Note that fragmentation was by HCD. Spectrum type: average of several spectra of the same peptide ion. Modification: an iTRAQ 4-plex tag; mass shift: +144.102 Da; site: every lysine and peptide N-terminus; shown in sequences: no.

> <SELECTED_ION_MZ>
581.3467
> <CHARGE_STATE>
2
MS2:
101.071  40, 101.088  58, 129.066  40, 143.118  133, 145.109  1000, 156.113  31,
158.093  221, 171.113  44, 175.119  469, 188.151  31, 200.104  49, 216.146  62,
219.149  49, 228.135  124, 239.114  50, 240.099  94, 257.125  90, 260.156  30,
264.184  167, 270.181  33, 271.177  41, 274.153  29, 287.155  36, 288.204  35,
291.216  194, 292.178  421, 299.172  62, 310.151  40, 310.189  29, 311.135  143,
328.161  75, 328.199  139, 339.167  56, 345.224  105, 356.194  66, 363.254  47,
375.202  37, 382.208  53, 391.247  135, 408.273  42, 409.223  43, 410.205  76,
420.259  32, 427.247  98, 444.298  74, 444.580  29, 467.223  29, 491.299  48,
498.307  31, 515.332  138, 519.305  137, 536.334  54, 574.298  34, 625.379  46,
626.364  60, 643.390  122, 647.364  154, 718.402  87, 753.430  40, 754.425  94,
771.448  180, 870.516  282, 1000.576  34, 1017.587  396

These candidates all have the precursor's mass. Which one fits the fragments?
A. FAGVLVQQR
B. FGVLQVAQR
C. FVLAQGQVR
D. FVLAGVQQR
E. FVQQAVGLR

E, FVQQAVGLR. Number of matched b and y ions: 5 for A, 3 for B, 5 for C, 5 for D and 13 for E.

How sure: 99%
Fragment assignments: 101.071 is immonium Q, 143.118 is internal AV-CO, 145.109 is cleaved tag, 158.093 is y1-NH3, 171.113 is internal AV, 175.119 is y1, 200.104 is internal QA, 228.135 is internal VQ, 257.125 is internal QQ, 264.184 is a1, 270.181 is internal VGL, 271.177 is y2-NH3, 288.204 is y2, 292.178 is b1, 299.172 is internal QAV, 328.161 is internal QQA, 328.199 is y3-NH3, 345.224 is y3, 356.194 is internal VQQ, 363.254 is a2, 391.247 is b2, 427.247 is y8-NH3²⁺, 444.298 is y4, 498.307 is y5-NH3, 515.332 is y5, 519.305 is b3, 626.364 is y6-NH3, 643.390 is y6, 647.364 is b4, 718.402 is b5, 754.425 is y7-NH3, 771.448 is y7, 870.516 is y8